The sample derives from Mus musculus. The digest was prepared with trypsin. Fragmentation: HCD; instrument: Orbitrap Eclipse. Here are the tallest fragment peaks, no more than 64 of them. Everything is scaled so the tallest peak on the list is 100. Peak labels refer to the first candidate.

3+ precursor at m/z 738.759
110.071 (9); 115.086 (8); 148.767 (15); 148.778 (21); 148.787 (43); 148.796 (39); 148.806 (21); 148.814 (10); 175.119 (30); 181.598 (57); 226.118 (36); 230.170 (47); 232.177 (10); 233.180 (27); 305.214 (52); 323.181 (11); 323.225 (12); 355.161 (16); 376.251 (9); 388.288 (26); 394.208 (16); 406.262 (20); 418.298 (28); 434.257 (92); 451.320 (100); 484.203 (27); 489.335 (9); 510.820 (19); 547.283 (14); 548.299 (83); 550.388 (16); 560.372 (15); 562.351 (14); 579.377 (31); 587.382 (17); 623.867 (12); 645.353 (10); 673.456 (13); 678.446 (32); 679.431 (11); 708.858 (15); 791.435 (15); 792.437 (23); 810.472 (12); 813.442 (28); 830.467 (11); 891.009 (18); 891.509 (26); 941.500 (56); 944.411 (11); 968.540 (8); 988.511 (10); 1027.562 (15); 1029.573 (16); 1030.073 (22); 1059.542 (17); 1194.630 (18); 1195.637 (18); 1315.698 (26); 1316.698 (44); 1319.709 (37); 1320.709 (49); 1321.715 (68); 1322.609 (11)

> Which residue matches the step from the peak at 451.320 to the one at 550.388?
Gap 99.068: valine (V), residue mass 99.068.

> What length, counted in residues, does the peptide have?
It contains 12 residues.

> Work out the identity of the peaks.
305.21 cleaved tag, 406.26 a1, 434.26 b1, 451.32 y1, 510.82 b4^2, 550.39 y2, 623.87 b6^2, 679.43 y3, 810.47 y4, 891.01 y11^2, 891.51 y11^2 iso1, 968.54 y6, 1194.63 y8, 1195.64 y8 iso1

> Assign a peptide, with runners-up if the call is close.
[TMTpro]-EPGK[TMTpro]PEASMEVK[TMTpro] - 0.99

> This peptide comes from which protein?
Inter-alpha-trypsin inhibitor heavy chain H2 (Itih2, Q61703), residues 879 to 890.